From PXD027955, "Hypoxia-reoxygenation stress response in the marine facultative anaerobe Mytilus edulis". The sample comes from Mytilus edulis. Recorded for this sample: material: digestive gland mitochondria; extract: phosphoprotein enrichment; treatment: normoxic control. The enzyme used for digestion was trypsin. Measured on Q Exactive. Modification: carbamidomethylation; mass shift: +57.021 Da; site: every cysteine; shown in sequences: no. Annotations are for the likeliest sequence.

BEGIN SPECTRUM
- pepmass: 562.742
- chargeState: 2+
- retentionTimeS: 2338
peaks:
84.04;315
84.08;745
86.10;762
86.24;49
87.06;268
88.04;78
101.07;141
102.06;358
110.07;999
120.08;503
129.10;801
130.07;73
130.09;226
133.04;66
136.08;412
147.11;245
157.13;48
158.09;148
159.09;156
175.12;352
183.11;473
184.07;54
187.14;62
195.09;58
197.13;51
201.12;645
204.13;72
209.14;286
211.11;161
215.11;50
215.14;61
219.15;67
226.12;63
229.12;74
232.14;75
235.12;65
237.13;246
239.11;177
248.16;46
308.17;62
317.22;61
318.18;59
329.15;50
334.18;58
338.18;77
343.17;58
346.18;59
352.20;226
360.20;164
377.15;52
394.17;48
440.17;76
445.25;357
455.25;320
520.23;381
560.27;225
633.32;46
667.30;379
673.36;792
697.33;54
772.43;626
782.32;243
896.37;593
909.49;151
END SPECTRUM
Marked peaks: 175.12 y1; 232.14 y2; 360.20 y3; 520.23 y4; 667.30 y5; 782.32 y6; 896.37 y7; 229.12 b2; 158.09 y1-NH3; 215.11 y2-NH3; 343.17 y3-NH3; 211.11 b2-H2O; 440.17 b4-H2O; 102.06 a1; 201.12 a2; 377.15 NDF internal; 84.04 immonium E-H2O; 87.06 immonium N; 88.04 immonium D; 101.07 immonium Q; 120.08 immonium F; 133.04 immonium C(cam)
Proposed sequence: EVNDFCQGR 0.99
Formula: C45H69N15O17S
Intensity explained: 35%
Backbone bonds with an ion: 7 of 8
Protein match: Alpha-catulin (MEDL_10179, A0A8S3QF39)
Organism: Mytilus edulis
Stretches of unproven order: E1-V2
Likely interfering peptide: ITHVLDVNGR (2+), giving 215.14 b2; 346.18 y3; 352.20 b3; 445.25 y4; 560.27 y5; 673.36 y6; 772.43 y7; 909.49 y8